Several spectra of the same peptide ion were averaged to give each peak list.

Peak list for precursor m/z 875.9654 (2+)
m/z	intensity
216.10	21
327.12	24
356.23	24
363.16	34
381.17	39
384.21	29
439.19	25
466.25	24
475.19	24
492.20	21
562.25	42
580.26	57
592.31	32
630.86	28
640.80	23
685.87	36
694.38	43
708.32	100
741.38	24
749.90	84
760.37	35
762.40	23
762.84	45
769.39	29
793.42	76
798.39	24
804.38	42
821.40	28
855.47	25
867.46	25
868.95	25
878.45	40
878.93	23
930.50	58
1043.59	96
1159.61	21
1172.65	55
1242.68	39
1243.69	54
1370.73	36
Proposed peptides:
* AQAIAHPQIIQAQQSF (confidence 99%)
PTMs: none
Molecular formula: C78H123N23O23
Backbone bonds with an ion: 9 of 15
Ions assigned: {"216.10": "internal QS", "356.23": "a4", "363.16": "y3-18", "381.17": "y3", "384.21": "b4", "492.20": "y4-17", "562.25": "y5-18", "580.26": "y5", "592.31": "b6", "685.87": "b13^2", "708.32": "y6", "741.38": "b14-17^2", "749.90": "b14^2", "793.42": "b15^2", "804.38": "y7-17", "821.40": "y7", "930.50": "b9", "1043.59": "b10", "1159.61": "y10", "1242.68": "b12", "1243.69": "b12+i", "1370.73": "b13"}

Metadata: The sample was taken from Zea mays. Which fragmentation method? CID.